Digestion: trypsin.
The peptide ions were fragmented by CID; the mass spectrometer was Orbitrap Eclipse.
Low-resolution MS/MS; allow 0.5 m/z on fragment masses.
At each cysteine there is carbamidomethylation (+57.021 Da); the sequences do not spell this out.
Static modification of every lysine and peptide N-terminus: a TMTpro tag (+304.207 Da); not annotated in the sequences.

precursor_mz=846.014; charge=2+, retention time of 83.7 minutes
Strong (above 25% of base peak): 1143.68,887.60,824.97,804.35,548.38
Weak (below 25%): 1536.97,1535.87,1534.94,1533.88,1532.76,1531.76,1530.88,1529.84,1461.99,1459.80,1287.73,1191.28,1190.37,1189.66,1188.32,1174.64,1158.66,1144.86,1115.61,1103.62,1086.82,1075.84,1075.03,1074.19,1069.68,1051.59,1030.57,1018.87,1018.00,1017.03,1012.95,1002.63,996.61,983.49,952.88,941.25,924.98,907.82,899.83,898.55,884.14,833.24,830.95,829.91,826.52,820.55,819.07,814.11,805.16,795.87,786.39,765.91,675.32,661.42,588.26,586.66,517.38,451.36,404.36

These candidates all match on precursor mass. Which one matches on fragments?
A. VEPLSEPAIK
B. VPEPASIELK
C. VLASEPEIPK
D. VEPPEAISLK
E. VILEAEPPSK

C, peptide VLASEPEIPK. The b and y ion matches total 5 for A, 4 for B, 15 for C, 4 for D and 7 for E.

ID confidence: 99%
Assignments: [(404.36, "b(1)"), (451.36, "y(1)"), (517.38, "b(2)"), (548.38, "y(2)"), (588.26, "b(3) or y(8)(2+)"), (661.42, "y(3)"), (675.32, "b(4)"), (786.39, "b(5)-H2O"), (804.35, "b(5)"), (805.16, "b(5) iso1"), (887.60, "y(5)"), (1002.63, "a(7)"), (1030.57, "b(7)"), (1103.62, "y(7)"), (1143.68, "b(8)"), (1144.86, "b(8) iso1"), (1174.64, "y(8)"), (1287.73, "y(9)")]